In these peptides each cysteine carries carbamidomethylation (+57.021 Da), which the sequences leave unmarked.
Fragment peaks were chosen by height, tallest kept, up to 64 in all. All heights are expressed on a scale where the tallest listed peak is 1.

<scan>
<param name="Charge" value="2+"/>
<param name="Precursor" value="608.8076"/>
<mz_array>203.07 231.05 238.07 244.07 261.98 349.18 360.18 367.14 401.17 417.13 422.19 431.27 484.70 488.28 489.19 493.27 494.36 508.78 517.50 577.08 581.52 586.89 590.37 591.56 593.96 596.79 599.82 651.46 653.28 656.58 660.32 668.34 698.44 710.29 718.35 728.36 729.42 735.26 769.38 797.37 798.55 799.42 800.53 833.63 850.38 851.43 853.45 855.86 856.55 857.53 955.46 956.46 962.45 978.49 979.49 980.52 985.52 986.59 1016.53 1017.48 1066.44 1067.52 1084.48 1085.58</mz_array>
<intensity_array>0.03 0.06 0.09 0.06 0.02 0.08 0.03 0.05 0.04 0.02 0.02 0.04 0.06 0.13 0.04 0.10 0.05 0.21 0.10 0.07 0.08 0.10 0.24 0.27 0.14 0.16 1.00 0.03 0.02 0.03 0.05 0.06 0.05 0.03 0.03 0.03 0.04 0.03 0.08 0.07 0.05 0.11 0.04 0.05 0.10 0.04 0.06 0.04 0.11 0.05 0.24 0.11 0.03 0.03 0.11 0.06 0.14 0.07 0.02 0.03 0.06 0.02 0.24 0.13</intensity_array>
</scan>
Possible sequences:
  K(+4)EWTWDESK(+4)	almost certain, 99%
Mods: a SILAC label on K1 and a SILAC label on K9
Elemental formula: C55H69[2H]8N13O18
Calculated monoisotopic mass: 1215.6012 Da
Error: -0.4 ppm
Share of listed intensity explained: 44%
Bonds covered: 6 of 8
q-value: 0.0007
Protein: Carboxyl-terminal PDZ ligand of neuronal nitric oxide synthase protein (NOS1AP, O75052)
Organism: Homo sapiens
Precursor neutral mass: 1215.601 Da
Ion assignments: y2 (238.07) | y3 (367.14) | y5 (668.34) | y6 (769.38) | y7 (955.46) | y8 (1084.48) | b6 (850.38) | b7 (979.49) | y3-H2O (349.18) | b2-H2O (244.07) | b3-NH3 (431.27) | b5-NH3 (718.35) | b7-NH3 (962.45) | precursor-H2O++ (599.82) | b6 13C (851.43) | y7 13C (956.46) | b7 13C (980.52) | y8 13C (1085.58)

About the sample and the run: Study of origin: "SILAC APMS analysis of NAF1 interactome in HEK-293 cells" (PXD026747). The sample is from Homo sapiens. Conditions of this sample: strain: Flp-In T-REx 293; material: cells; time: 3 h induction. Digestion: trypsin. The mass spectrometer used for acquisition was LTQ Orbitrap Elite. Fragment tolerance: 0.5 m/z.